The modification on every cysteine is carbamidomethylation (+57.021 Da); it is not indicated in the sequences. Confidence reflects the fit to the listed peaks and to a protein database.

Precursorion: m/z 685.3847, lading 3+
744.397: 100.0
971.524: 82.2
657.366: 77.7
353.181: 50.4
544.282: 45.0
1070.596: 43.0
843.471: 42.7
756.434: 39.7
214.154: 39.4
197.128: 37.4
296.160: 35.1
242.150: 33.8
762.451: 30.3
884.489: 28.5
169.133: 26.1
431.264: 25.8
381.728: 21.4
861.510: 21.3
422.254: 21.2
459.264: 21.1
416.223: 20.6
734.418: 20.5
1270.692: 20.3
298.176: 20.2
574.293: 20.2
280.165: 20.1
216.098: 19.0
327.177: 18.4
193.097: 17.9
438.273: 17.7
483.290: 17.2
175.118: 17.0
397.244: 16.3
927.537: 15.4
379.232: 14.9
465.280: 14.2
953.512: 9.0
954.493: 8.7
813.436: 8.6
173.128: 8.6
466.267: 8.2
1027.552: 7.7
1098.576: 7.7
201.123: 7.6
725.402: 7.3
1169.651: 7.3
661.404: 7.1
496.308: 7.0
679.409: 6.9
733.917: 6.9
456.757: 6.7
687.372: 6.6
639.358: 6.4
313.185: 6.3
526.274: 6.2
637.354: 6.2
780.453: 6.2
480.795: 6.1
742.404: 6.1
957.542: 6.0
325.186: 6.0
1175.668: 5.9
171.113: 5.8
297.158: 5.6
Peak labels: 175.118 y1 +R, 459.264 y4 +NVA, 574.293 y5 +D, 687.372 y6 +I, 744.397 y7 +G, 843.471 y8 +V, 742.404 b8, 813.436 b9 +A, 1027.552 b11 +VD, 1098.576 b12 +A
Top hit: TSALNALAAVDALVGIDNVAR
Confidence: high, 90%
Monoisotopic mass: 2053.1168 Da | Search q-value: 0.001 | Protein match: Endoribonuclease L-PSP (RAM_45395, A0A9R0UDW2) | Location: 68-88 | Species: Amycolatopsis mediterranei | Neutral mass: 2053.132 Da

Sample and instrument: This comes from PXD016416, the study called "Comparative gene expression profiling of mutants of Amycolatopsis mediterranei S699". The material is from Amycolatopsis mediterranei S699. The peptides come from proteins digested with trypsin. Data acquired on Q Exactive.